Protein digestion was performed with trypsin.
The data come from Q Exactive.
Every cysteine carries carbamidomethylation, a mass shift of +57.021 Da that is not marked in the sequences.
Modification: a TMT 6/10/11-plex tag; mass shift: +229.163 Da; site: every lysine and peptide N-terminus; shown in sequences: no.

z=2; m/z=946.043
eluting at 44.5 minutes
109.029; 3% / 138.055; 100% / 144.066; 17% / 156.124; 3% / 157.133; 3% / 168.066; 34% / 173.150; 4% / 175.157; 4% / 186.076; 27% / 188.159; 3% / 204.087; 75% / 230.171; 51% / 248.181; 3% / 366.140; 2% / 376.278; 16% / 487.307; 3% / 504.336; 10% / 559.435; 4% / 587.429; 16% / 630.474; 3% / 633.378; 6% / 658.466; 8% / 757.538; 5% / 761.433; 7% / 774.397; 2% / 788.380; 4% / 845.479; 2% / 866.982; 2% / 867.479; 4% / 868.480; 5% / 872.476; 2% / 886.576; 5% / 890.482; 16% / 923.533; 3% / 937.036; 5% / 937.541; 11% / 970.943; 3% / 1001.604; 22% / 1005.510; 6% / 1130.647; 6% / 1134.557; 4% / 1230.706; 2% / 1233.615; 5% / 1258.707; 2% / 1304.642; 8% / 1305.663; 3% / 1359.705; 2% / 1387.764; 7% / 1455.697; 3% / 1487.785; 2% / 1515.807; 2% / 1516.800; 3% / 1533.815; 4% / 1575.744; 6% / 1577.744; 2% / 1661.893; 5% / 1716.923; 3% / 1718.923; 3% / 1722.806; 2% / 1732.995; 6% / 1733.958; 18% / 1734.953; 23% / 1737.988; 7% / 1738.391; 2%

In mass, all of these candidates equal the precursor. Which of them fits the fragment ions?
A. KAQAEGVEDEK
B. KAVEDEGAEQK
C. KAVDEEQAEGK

Which one? B, KAVEDEGAEQK. b and y ions matched in the spectrum: 6 for A, 18 for B and 14 for C.

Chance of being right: 99%
Annotation: 230.171 tag ion, 376.278 y1, 487.307 y2-NH3, 504.336 y2, 559.435 a1, 587.429 b1, 630.474 a2, 633.378 y3, 658.466 b2, 757.538 b3, 761.433 y5, 872.476 y6-H2O, 886.576 b4, 890.482 y6, 937.036 p-H2O^2+, 937.541 p-NH3^2+, 1001.604 b5, 1005.510 y7, 1130.647 b6, 1134.557 y8, 1230.706 a8, 1233.615 y9, 1258.707 b8, 1304.642 y10, 1387.764 b9, 1515.807 b10, 1516.800 b10 isotope